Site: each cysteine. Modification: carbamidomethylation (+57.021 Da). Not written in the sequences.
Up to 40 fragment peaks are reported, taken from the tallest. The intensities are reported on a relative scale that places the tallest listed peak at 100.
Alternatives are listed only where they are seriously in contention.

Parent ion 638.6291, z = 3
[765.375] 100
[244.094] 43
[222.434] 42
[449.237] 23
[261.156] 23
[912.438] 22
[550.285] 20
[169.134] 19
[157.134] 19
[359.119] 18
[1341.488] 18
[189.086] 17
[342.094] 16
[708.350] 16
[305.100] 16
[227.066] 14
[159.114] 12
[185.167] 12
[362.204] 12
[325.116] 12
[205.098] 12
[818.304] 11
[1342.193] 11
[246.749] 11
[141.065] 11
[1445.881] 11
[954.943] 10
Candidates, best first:
  LADGTSVDQDFGASTSTNK, fairly high, 90%
Precursor mass error: +0.2 ppm; Matched intensity: 59%; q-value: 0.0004; Organism: Sordaria macrospora; Observed mass: 1912.865 Da; Order taken from the database: L1-D10, A13-S14, N18-K19
Marked peaks: {"y2": 261.156, "y3": 362.204, "y4": 449.237, "y5": 550.285, "y7": 708.350, "y8": 765.375, "y9": 912.438, "a2": 157.134, "internal-TS": 189.086, "internal-FG": 205.098, "internal-DQ": 244.094, "internal-DQD": 359.119}

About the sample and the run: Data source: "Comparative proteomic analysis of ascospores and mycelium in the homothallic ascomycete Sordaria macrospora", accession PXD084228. Sample: Sordaria macrospora. Mycelium (liquid SWG, 4 days) or ascospores (solid SWG, 9-12 days) ground in liquid nitrogen, lysed; 12% SDS-PAGE lanes cut into 6 slices, in-gel digestion, C18 STAGE tips; nanoLC C18 on Q Exactive HF, data-dependent top-10 HCD. Sample details: genotype: wild type; medium: SWG medium. The digestion used trypsin. Fragmentation: HCD; instrument: Q Exactive HF.